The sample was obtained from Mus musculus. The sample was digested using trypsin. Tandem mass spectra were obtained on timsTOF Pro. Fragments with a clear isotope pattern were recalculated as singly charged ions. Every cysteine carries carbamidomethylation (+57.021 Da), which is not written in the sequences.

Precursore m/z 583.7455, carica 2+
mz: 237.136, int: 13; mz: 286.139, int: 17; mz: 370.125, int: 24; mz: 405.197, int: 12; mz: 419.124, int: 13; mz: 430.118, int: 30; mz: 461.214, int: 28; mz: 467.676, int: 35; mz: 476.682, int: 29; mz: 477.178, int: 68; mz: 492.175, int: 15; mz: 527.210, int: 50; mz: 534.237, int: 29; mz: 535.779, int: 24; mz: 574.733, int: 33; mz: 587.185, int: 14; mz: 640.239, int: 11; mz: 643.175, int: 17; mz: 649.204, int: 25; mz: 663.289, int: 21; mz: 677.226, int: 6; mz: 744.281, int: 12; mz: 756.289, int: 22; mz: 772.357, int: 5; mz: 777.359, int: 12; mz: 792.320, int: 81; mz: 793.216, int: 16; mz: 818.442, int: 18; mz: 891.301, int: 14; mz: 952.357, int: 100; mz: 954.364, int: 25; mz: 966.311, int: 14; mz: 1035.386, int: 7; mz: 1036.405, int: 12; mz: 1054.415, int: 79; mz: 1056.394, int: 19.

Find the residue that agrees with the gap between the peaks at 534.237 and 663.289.
They sit 129.052 apart, and that matches glutamate (E) (residue mass 129.043).

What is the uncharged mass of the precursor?
A neutral mass of 1165.476 Da follows from (m/z − 1.00728) × 2.

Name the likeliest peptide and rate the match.
LTCEEEEEK
Probability: 99%

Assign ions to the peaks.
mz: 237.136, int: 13 unknown; mz: 286.139, int: 17 unknown; mz: 370.125, int: 24 unknown; mz: 405.197, int: 12 y3; mz: 419.124, int: 13 int(CEE); mz: 430.118, int: 30 unknown; mz: 461.214, int: 28 unknown; mz: 467.676, int: 35 y7-H2O++; mz: 476.682, int: 29 y7++; mz: 477.178, int: 68 unknown; mz: 492.175, int: 15 unknown; mz: 527.210, int: 50 y8++; mz: 534.237, int: 29 y4; mz: 535.779, int: 24 unknown; mz: 574.733, int: 33 parent-H2O++; mz: 587.185, int: 14 unknown; mz: 640.239, int: 11 unknown; mz: 643.175, int: 17 unknown; mz: 649.204, int: 25 unknown; mz: 663.289, int: 21 y5; mz: 677.226, int: 6 unknown; mz: 744.281, int: 12 b6-H2O; mz: 756.289, int: 22 unknown; mz: 772.357, int: 5 unknown; mz: 777.359, int: 12 unknown; mz: 792.320, int: 81 y6; mz: 793.216, int: 16 unknown; mz: 818.442, int: 18 unknown; mz: 891.301, int: 14 unknown; mz: 952.357, int: 100 y7; mz: 954.364, int: 25 unknown; mz: 966.311, int: 14 unknown; mz: 1035.386, int: 7 y8-H2O; mz: 1036.405, int: 12 unknown; mz: 1054.415, int: 79 unknown; mz: 1056.394, int: 19 unknown.

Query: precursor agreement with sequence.
The theoretical m/z is 583.7477, which gives an error of -3.8 ppm.

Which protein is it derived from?
SWI/SNF-related matrix-associated actin-dependent regulator of chromatin subfamily A member 2 (Smarca2, Q6DIC0), residues 1299 to 1307 (other genes whose proteins hold it: 1).

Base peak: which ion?
The ion observed at m/z 952.357 is y7. It represents the last 7 residues (CEEEEEK), charge 1+.